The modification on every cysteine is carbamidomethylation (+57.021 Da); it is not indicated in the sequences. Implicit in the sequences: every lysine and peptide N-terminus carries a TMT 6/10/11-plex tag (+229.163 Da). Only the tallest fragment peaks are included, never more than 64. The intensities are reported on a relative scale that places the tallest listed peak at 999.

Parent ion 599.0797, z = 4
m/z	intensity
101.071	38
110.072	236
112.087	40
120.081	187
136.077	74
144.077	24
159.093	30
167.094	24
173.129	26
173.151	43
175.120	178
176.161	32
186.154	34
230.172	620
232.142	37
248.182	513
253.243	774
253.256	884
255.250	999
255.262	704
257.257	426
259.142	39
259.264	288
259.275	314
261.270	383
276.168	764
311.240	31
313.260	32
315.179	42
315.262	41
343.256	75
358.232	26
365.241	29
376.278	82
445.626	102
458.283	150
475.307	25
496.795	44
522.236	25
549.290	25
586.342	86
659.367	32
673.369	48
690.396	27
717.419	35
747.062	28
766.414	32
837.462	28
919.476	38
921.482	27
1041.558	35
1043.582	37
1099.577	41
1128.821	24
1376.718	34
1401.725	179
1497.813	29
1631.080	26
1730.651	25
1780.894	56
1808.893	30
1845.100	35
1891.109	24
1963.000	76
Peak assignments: y1 +R at 175.120 | y2 +T at 276.168 | y4 +MD at 522.236 | y6^2 +LK at 496.795 | b1 +L at 343.256 | b2 +D at 458.283 | b3 +Q at 586.342 | b4 +S at 673.369 | b10 at 1401.725 | y2-17 at 259.142 | a1 at 315.262 | imm Q at 101.071 | imm R-17 at 112.087 | whole tag at 230.172
Candidate sequences: {"LDQSRQELSDLKMDTR": 0.99}
Mods: only the fixed ones | Formula: C94[13C]8H175N27[15N]2O34S | Monoisotopic mass: 2392.2786 Da | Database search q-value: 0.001 | Precursor neutral mass: 2392.290 Da | Order not fixed by the main ion series: R5-D10, L11-K12, M13-D14

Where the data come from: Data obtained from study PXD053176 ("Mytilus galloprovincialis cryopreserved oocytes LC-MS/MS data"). Sample organism: Mytilus galloprovincialis. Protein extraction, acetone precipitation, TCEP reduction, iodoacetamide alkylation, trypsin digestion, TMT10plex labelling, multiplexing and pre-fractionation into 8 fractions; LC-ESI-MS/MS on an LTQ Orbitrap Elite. Experimental condition: material: oocytes; multiplexed conditions: seawater control, DMSO 1.5 M, ethylene glycol 1.5 M, each cryoprotectant with flash freezing or monitored slow freezing; fraction: 8. Proteins were proteolysed with trypsin. MS used: LTQ Orbitrap Elite.